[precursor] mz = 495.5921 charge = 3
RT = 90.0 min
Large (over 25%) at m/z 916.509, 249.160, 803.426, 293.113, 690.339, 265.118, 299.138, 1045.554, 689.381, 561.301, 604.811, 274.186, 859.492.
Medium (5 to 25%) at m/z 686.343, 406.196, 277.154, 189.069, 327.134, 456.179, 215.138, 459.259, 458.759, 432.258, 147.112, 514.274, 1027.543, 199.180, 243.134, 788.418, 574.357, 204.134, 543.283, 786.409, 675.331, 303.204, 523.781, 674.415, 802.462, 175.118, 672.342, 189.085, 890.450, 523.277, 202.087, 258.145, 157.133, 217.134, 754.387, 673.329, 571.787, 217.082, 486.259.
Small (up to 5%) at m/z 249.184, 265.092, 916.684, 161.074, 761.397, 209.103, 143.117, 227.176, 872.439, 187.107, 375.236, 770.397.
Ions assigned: 147.112 = y1 +K; 432.258 = y3 +RE; 561.301 = y4 +E; 690.339 = y5 +E; 803.426 = y6 +L; 916.509 = y7 +L; 458.759 = y7++; 1045.554 = y8 +E; 523.277 = y8++; 604.811 = y9++ +Y; 686.343 = y10++ +Y; 277.154 = b2 +LY; 258.145 = y2-H2O; 543.283 = y4-H2O; 672.342 = y5-H2O; 786.409 = y6-NH3; 1027.543 = y8-H2O; 514.274 = y8-H2O++; 249.160 = a2; 199.180 = int(LL-CO); 215.138 = int(EL-CO); 227.176 = int(LL); 243.134 = int(EL); 265.118 = int(YE-CO); 293.113 = int(YE); 299.138 = int(YY-CO); 327.134 = int(YY); 406.196 = int(YEL); 456.179 = int(YYE); 459.259 = y7++ 13C; 523.781 = y8++ 13C
Best match: LYYELLEEREK (firm)
PTMs: none
Elemental formula: C68H105N15O22
Monoisotopic mass: 1483.7559 Da
Error: -0.9 ppm
Explained intensity: 78%
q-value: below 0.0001
Measured neutral mass: 1483.754 Da
Stretches of unproven order: R9-E10

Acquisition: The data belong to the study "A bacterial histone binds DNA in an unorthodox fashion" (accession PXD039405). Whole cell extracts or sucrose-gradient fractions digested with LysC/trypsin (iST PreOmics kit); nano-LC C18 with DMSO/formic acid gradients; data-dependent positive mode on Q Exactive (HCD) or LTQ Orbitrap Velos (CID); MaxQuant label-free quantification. Recorded for this sample: organism: Bdellovibrio bacteriovorus; material: cells; extract: whole cell extract; method: Q Exactive, HCD, 120 min gradient. The proteins underwent trypsin digestion. Method used for fragmentation: HCD.